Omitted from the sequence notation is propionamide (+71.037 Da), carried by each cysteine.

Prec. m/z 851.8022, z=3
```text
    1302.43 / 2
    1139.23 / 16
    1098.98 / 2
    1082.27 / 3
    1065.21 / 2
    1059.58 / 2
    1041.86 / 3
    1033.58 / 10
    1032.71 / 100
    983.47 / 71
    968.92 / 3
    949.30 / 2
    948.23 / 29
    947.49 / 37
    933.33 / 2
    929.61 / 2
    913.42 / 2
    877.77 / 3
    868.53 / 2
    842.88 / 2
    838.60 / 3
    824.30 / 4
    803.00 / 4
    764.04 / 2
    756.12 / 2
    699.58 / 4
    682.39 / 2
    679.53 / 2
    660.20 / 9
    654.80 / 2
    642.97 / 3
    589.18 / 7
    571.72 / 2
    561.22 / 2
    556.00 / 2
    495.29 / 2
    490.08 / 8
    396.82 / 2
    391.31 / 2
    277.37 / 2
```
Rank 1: FENVVAPGGAMIINANLISLKPER
Chance of being right: 90%
Monoisotopic mass: 2552.3785 Da
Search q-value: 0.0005
Source protein: 2-oxoacid:ferredoxin oxidoreductase subunit gamma (CPZ25_019430, A0A4P9CCN2)
Location: 83-106
Protein's organism: Eubacterium maltosivorans
Neutral mass: 2552.385 Da
Residues whose order the peaks leave open: P7-R24
Peak assignments:
b4: 490.08
a5: 561.22
b5: 589.18
b6: 660.20
y23^3+: 803.00
y7-H2O: 824.30
y18^2+: 947.49
b19-NH3^2+: 948.23
y19^2+: 983.47
y20^2+: 1032.71
y21^2+: 1082.27
y22^2+: 1139.23

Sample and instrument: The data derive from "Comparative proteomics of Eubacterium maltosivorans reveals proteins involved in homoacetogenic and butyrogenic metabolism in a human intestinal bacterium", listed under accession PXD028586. Organism of origin: Eubacterium maltosivorans. Experimental condition: material: cells; time: late exponential phase. The enzyme used for digestion was trypsin. MS2 spectra: CID, acquired on LTQ Orbitrap. Low-resolution MS/MS; allow 0.5 m/z on fragment masses.